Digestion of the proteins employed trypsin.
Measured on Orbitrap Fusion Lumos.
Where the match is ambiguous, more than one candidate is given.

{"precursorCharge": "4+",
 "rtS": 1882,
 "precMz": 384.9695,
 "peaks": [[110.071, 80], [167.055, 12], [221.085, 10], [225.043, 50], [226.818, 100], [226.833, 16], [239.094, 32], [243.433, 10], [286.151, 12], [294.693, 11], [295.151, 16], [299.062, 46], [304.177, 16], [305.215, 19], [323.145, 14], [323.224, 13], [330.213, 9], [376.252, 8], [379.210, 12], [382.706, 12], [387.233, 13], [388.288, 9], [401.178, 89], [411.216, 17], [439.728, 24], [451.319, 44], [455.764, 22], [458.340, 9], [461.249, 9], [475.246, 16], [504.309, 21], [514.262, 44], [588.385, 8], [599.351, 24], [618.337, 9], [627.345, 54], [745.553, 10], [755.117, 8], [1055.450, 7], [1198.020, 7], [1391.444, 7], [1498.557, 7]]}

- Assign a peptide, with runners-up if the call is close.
  REDLLHGGAHK(+304.21)
Match confidence: very strong, 99%
Could also be: none found

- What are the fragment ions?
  {"y1": 451.319, "y2": 588.385, "y2²⁺": 294.693, "y3²⁺": 330.213, "y5²⁺": 387.233, "y6²⁺": 455.764, "y6³⁺": 304.177, "b2": 286.151, "b3": 401.178, "b4": 514.262, "b5": 627.345, "b6²⁺": 382.706, "b7²⁺": 411.216, "b8²⁺": 439.728, "b9²⁺": 475.246, "a5": 599.351, "int(HGGA)": 323.145, "Imm-H": 110.071, "whole tag": 305.215}

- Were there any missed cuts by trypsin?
  Yes; the enzyme missed 1, after R1.

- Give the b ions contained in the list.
  b2, b3, b4, b5, b6, b7, b8 and b9.

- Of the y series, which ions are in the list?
  y1, y2, y3, y5 and y6.